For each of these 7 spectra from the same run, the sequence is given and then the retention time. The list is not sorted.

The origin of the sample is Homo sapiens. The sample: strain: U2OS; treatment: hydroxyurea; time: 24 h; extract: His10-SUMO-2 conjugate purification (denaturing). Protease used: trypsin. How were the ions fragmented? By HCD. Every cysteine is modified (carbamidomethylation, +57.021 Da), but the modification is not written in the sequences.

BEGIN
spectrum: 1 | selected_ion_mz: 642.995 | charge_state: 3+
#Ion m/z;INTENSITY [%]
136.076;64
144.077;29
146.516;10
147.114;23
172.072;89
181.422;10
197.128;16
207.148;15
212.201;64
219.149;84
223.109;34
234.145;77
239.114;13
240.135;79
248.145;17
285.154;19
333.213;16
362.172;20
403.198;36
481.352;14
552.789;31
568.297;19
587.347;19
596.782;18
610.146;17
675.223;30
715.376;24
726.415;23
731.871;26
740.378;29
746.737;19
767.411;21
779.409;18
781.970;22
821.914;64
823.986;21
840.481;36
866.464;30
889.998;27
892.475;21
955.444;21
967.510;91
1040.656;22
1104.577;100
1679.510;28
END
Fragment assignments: 1104.577: y10; 967.510: y9; 172.072: b1; 234.145: y2; 821.914: y14^2; 136.076: imm. Y; 552.789: y10^2; 866.464: y8; 144.077: a1; 740.378: y13^2; 731.871: y13-NH3^2; 147.114: y1; 285.154: b2; 333.213: y3; 239.114: internal HT
Top candidate: (+43.01)-QLYDFIHTSFAEVVSK [confident]
Eluted at 99.7 min

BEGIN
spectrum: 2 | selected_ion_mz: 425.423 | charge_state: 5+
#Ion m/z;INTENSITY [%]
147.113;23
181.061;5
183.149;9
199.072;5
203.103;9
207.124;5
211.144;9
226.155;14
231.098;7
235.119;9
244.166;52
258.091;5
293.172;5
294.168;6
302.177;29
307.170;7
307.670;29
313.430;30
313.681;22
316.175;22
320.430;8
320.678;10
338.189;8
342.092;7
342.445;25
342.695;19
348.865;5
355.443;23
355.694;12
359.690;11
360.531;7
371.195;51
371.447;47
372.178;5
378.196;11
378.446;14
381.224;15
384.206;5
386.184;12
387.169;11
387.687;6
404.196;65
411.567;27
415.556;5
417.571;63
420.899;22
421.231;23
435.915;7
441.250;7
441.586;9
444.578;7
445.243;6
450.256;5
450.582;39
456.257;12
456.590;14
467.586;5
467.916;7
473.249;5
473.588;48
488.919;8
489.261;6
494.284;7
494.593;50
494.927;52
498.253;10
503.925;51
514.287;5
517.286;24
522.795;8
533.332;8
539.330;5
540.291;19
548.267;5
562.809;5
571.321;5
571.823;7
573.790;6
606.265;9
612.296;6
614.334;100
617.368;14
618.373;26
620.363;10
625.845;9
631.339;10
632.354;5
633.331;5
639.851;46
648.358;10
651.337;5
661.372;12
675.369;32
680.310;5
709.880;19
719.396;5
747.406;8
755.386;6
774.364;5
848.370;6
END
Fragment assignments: 614.334: y5; 404.196: y3; 244.166: y2; 503.925: b13^3; 639.851: b11^2; 450.582: b12^3; 675.369: b12^2; 307.670: y5^2; 517.286: y4; 147.113: y1; 316.175: b5^2; 226.155: y2-H2O; 386.184: y3-H2O; 387.169: y3-NH3; 359.690: b6^2; 631.339: b5; 498.253: y13^3; 522.795: b9^2; 494.284: b4; 307.170: b5-H2O^2; 571.823: b10^2+i; 755.386: b13^2; 387.687: y6^2; 294.168: b2; 571.321: b10^2; 514.287: b9-NH3^2; 348.865: b9^3; 562.809: b10-NH3^2; 774.364: y6
Top candidate: HRLSHSGLRPHACPLCPK [confident]
Eluted at 20.7 min

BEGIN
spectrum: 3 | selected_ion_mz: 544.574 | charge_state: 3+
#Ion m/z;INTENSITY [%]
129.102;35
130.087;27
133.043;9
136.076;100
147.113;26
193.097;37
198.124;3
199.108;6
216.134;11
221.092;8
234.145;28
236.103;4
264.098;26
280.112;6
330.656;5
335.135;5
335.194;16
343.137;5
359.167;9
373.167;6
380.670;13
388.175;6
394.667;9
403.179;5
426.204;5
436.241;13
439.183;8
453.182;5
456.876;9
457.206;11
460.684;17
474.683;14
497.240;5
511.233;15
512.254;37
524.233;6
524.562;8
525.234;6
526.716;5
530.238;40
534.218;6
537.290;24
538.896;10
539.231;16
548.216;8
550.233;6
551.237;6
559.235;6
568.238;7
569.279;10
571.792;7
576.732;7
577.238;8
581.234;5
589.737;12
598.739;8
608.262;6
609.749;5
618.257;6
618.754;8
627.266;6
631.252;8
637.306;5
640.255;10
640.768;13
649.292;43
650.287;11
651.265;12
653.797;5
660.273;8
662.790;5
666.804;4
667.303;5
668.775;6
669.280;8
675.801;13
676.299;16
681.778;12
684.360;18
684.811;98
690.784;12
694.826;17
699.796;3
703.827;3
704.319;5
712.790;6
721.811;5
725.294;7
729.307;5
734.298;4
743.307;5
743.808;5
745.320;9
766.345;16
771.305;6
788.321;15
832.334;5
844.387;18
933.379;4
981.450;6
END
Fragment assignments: 136.076: imm. Y; 684.811: y11^2; 649.292: y10^2; 129.102: y1-H2O; 234.145: y2; 130.087: y1-NH3; 147.113: y1; 264.098: b2; 537.290: y5; 684.360: y6; 844.387: y7; 539.231: parent-NH3^3+i; 766.345: y12^2; 335.194: y3; 676.299: y11-NH3^2; 788.321: b6; 511.233: y12^3; 474.683: b7^2; 436.241: y4; 675.801: y11-H2O^2; 589.737: b9-H2O^2; 690.784: b11-H2O^2; 651.265: b5; 216.134: y2-H2O; 457.206: y11^3+i; 538.896: parent-NH3^3; 569.279: y9^2; 640.255: b10-H2O^2; 456.876: y11^3; 394.667: b6^2; 133.043: imm. C(cam); 598.739: b9^2; 548.216: b8^2; 981.450: y8; 525.234: internal ACRH; 551.237: internal YACR; 388.175: internal ACR; 771.305: b6-NH3; 335.135: b3; 743.808: b12^2+i; 743.307: b12^2; 734.298: b12-H2O^2; 236.103: a2; 699.796: b11^2
Top candidate: (+43.01)-GYACRHCFTTTSK [confident]
Eluted at 28.3 min

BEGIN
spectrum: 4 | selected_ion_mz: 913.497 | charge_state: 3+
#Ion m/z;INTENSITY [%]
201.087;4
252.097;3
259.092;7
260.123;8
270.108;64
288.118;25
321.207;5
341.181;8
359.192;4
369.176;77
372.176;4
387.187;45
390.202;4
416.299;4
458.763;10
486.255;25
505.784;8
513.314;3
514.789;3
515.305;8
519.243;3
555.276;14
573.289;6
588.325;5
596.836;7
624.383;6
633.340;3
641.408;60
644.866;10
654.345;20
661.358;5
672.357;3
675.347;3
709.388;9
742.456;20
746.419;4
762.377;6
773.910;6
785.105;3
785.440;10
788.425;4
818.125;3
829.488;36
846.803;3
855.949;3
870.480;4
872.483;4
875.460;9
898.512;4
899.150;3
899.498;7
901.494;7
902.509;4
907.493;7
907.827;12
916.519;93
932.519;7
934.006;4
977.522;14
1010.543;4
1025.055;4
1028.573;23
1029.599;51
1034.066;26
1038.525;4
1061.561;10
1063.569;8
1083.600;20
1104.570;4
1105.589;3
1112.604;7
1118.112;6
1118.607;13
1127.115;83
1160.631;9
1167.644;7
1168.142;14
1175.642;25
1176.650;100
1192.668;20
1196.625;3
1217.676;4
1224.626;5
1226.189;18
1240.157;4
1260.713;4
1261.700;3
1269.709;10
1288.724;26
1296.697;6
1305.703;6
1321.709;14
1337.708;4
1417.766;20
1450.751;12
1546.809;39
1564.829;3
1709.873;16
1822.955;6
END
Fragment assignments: 1176.650: y20^2; 916.519: y8; 1127.115: y19^2; 369.176: b4-H2O; 270.108: b3-H2O; 641.408: y5; 1029.599: y9; 387.187: b4; 1546.809: b14; 829.488: y7; 1034.066: y17^2; 1288.724: b12; 486.255: b5; 288.118: b3; 1175.642: b11; 1028.573: b10; 742.456: y6; 1192.668: y10; 1417.766: b13; 1083.600: y18^2; 654.345: b7-H2O; 1226.189: y21^2; 1709.873: b15; 977.522: y16^2; 1321.709: y11; 1168.142: y20-NH3^2; 555.276: b6-H2O; 1118.607: y19-NH3^2; 907.827: parent-NH3^3; 1450.751: y12; 644.866: b12^2; 785.440: b8; 458.763: y8^2; 1269.709: y22^2; 709.388: b13^2; 260.123: a3; 505.784: b10-H2O^2; 515.305: y9^2; 899.498: y8-NH3; 1167.644: y20-H2O^2; 259.092: internal EE; 907.493: parent-H2O^3; 596.836: y10^2; 573.289: b6; 773.910: b14^2; 1118.112: y19-H2O^2; 624.383: y5-NH3; 1296.697: b23^2; 1822.955: b16; 588.325: b11^2; 321.207: y5^2; 661.358: y11^2; 359.192: a4; 201.087: b2; 898.512: y8-H2O; 934.006: y15^2; 1025.055: y17-H2O^2; 1217.676: y21-NH3^2; 372.176: internal LEE; 390.202: internal FLE; 416.299: y3; 870.480: y23^3; 519.243: internal FLEE; 514.789: b10^2; 855.949: y14^2; 672.357: b7; 846.803: y22^3
Top candidate: (+42.01)-SASVVSVISRFLEEYLSSTPQRLK [confident]
Eluted at 102.8 min

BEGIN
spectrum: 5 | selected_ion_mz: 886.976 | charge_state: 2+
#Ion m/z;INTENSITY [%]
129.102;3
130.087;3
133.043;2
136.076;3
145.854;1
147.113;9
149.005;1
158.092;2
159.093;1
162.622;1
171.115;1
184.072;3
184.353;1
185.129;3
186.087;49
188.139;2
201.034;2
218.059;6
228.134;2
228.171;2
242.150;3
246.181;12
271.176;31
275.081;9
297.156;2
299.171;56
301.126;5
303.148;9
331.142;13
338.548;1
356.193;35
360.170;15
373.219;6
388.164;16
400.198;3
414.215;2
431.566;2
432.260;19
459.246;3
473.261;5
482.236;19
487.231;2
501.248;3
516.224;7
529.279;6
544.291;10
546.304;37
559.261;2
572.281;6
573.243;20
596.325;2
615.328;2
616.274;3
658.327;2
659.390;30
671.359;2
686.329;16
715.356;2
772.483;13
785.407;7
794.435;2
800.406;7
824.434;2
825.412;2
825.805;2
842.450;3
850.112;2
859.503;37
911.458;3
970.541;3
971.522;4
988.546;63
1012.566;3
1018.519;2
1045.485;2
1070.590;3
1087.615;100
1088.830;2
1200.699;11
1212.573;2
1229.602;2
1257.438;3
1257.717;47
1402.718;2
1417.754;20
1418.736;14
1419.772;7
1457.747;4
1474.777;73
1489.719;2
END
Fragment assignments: 1087.615: y9; 1474.777: y13; 988.546: y8; 299.171: b3; 186.087: b2; 1257.717: y11; 546.304: y4; 859.503: y7; 356.193: b4; 271.176: a3; 659.390: y5; 573.243: b6; 1417.754: y12; 432.260: y3; 686.329: b7; 388.164: internal IGCG; 331.142: internal IGC; 246.181: y2; 1200.699: y10; 275.081: internal GCG; 147.113: y1; 516.224: b5; 529.279: y4-NH3; 218.059: internal GC; 971.522: y8-NH3; 1457.747: y13-NH3; 1070.590: y9-NH3; 185.129: internal AI; 400.198: internal NWV; 242.150: internal AIG; 970.541: y8-H2O; 130.087: y1-NH3; 129.102: y1-H2O; 133.043: imm. C(cam); 414.215: internal LNW; 794.435: y14^2; 158.092: a2; 228.171: y2-H2O; 228.134: internal LN; 171.115: internal IG; 159.093: imm. W
Top candidate: (+43.01)-AAIGCGIVESILNWVK [confident]
Eluted at 103.5 min

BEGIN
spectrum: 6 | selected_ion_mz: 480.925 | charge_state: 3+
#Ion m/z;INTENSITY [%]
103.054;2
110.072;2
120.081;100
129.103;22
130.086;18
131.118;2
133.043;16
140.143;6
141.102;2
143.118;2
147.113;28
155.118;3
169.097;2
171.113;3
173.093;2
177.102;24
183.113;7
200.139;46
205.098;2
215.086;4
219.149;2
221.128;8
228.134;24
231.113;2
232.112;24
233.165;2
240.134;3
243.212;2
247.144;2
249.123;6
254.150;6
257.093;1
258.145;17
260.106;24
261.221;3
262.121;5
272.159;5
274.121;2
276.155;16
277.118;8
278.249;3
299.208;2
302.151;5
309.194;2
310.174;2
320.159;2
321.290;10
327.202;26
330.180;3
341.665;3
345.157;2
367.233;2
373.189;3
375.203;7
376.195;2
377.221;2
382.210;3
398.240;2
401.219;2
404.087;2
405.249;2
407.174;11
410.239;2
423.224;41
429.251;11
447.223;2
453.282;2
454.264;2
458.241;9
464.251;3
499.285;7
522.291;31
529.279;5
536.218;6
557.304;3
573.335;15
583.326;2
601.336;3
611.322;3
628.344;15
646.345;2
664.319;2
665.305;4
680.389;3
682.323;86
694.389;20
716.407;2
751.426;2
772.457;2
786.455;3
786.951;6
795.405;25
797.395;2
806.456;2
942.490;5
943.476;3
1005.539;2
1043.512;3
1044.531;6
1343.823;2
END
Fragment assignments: 120.081: imm. F; 682.323: y5; 200.139: a2; 423.224: y3; 522.291: y4; 147.113: y1; 327.202: b3; 795.405: y6; 260.106: internal CV; 232.112: internal CV-CO; 228.134: b2; 129.103: y1-H2O; 130.086: y1-NH3; 258.145: y2-H2O; 133.043: imm. C(cam); 276.155: y2; 628.344: b6-H2O; 407.174: internal CVF; 221.128: internal TF-CO; 277.118: internal FE; 499.285: b5; 249.123: internal TF; 254.150: internal VAT-H2O; 536.218: internal CVFE; 302.151: internal ATF-H2O; 272.159: internal VAT; 171.113: internal VA; 1043.512: y8; 373.189: internal ICV; 341.665: y5^2; 143.118: internal VA-CO; 173.093: internal AT; 310.174: b3-NH3; 274.121: internal IC; 219.149: internal VF-CO; 320.159: internal ATF; 247.144: internal VF; 299.208: a3; 398.240: b4; 309.194: b3-H2O; 231.113: internal TF-H2O
Top candidate: NLVATFICVFEK [confident]
Eluted at 95.2 min

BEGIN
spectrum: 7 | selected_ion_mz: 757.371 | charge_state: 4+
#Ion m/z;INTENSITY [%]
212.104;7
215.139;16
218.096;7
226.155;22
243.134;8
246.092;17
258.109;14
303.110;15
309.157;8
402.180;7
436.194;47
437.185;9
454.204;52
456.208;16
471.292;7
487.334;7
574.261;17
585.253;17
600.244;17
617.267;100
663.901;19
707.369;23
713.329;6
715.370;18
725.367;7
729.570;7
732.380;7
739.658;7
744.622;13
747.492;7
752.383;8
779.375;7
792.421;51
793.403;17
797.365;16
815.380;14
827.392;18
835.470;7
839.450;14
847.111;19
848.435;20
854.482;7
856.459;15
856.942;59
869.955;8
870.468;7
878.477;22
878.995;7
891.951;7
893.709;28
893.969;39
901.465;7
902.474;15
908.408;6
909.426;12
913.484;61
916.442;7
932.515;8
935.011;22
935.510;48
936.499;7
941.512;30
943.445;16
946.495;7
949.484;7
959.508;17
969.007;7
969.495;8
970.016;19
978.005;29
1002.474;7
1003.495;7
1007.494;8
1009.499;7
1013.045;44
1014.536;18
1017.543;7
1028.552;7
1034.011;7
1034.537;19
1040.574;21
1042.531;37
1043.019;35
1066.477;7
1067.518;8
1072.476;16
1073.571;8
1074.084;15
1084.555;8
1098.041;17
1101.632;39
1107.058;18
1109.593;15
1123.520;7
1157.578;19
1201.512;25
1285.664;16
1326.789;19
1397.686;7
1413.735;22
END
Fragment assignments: 617.267: b5; 913.484: y16^2; 856.942: y15^2; 454.204: b4; 792.421: y14^2; 436.194: b4-H2O; 1042.531: y18^2; 941.512: y8; 978.005: y17^2; 1201.512: b10; 707.369: y12^2; 1413.735: y12; 1040.574: y9; 848.435: y15-NH3^2; 1098.041: y19-NH3^2; 585.253: internal PTQEE; 246.092: internal NM; 456.208: internal PTQE; 1072.476: b9; 797.365: b7-H2O; 215.139: internal EL-CO; 1285.664: y11; 943.445: b8; 815.380: b7; 258.109: internal QE; 969.495: y17-NH3^2; 243.134: internal EL; 969.007: y17-H2O^2; 218.096: internal NM-CO; 1034.011: y18-NH3^2; 949.484: y25^3; 1009.499: parent^3; 854.482: y7; 487.334: y4; 713.329: b12-H2O^2
Top candidate: (+43.01)-HSSVYPTQEELEAVQNMVSHTERALK [confident]
Eluted at 84.2 min